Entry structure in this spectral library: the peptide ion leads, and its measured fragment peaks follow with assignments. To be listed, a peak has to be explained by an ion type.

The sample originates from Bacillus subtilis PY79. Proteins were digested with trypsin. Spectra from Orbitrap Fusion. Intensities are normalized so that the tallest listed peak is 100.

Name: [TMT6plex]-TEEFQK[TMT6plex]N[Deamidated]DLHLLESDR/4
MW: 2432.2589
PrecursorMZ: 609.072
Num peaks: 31
110.072 18 H immonium
120.081 3 F immonium
175.119 7 y1
223.156 3 int LH-CO
230.171 7 intact tag
251.151 4 int LH
331.219 1 b1
360.153 2 y3-NH3
364.236 1 int LHL
377.179 4 y3
460.262 3 b2
506.222 6 y4
561.310 1 a3
588.321 2 int K[TMT6plex]N[Deamidated]D
589.306 8 b3
619.307 19 y5
716.378 1 int QK[TMT6plex]N[Deamidated]D
732.391 20 y6
736.374 3 b4
864.438 2 b5
869.450 8 y7
982.532 2 y8
1193.693 1 a6
1221.693 3 b6
1336.720 9 b7
1433.741 4 b8-H2O
1451.738 100 b8
1536.836 6 a9
1564.831 24 b9
1673.894 4 a10
1701.888 5 b10
Confidence: 98%

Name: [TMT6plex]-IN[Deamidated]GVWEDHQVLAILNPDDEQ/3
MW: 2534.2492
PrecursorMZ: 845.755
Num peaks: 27
101.071 4 Q immonium
102.056 6 E immonium
110.071 18 H immonium
147.076 10 y1
159.092 4 W immonium
230.170 48 intact tag
258.109 9 y2-H2O
315.260 3 a1
328.114 18 int PDD
343.254 6 b1
457.158 6 int PDDE
458.282 30 b2
582.292 3 b8-H2O(2+)
603.228 10 y5
614.374 6 b4
800.448 6 b5
929.493 8 b6
1044.523 35 b7
1153.588 18 a8
1181.584 49 b8
1281.644 23 a9
1291.630 11 b9-H2O
1309.640 100 b9
1380.718 8 a10
1408.710 54 b10
1521.794 31 b11
1592.831 14 b12
Confidence: 99%

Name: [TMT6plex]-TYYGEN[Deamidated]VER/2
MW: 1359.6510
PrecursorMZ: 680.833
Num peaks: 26
102.055 4 E immonium
112.087 4 R-NH3 immonium
136.076 14 Y immonium
158.093 8 y1-NH3
175.119 47 y1
230.171 100 intact tag
303.224 9 a1
304.163 6 y2
331.219 18 b1
386.204 4 y3-NH3
403.231 60 y3
466.288 6 a2
494.283 20 b2
500.249 3 y4-H2O
501.231 5 y4-NH3
518.259 15 y4
629.351 5 a3
657.347 14 b3
704.322 3 y6
714.368 15 b4
815.416 8 a5
843.412 15 b5
867.387 7 y7
958.437 56 b6
1030.452 10 y8
1057.507 6 b7
Confidence: 99%

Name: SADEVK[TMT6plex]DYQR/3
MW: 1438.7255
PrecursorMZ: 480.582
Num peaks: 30
101.071 2 Q immonium
102.055 12 E immonium
112.088 3 R-NH3 immonium
136.076 13 Y immonium
158.093 4 y1-NH3
159.077 32 b2
175.119 30 y1
230.171 40 intact tag
256.093 2 b3-H2O
274.104 16 b3
286.152 8 y2-NH3
303.178 7 y2
316.115 3 int ADE
403.147 3 b4
407.158 13 int DYQ
449.215 3 y3-NH3
466.242 70 y3
564.243 3 y4-NH3
572.363 16 int VK[TMT6plex]D
581.270 23 y4
586.380 3 int EVK[TMT6plex]
636.357 5 int K[TMT6plex]DY
701.406 18 int DEVK[TMT6plex]
938.526 52 y5
1037.597 52 y6
1148.631 21 y7-H2O
1166.641 59 y7
1263.654 10 y8-H2O
1281.668 100 y8
1352.705 15 y9
Confidence: 99%